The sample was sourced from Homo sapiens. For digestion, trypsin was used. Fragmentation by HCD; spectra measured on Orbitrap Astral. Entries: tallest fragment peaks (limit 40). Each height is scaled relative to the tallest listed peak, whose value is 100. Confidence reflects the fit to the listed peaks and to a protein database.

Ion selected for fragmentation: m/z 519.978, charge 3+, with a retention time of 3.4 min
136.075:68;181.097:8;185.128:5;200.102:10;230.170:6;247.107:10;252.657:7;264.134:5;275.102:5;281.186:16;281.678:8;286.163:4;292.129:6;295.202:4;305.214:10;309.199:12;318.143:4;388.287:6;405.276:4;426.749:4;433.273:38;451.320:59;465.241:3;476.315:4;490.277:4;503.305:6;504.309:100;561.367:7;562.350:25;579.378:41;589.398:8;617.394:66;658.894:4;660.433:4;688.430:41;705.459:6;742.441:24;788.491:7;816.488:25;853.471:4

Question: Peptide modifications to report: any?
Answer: Yes, list a TMTpro tag on the N-terminus and a TMTpro tag on K8.

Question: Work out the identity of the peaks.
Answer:
ion	m/z
immonium Y	136.08
int AL	185.13
int AQ	200.10
int QY-CO	264.13
y2-NH3^2	281.68
int QY	292.13
whole tag	305.21
a1	405.28
b1	433.27
y1	451.32
a2	476.32
b2	504.31
y2-H2O	561.37
y2-NH3	562.35
y2	579.38
a3	589.40
b3	617.39
a4	660.43
b4	688.43
y3	742.44
a5	788.49
b5	816.49
y4-NH3	853.47

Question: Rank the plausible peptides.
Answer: {"[TMTpro]-QALAQYQK[TMTpro]": "near certain"}

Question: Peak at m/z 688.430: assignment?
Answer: m/z 688.430 corresponds to b4, i.e. the first 4 residues (QALA), charge 1+.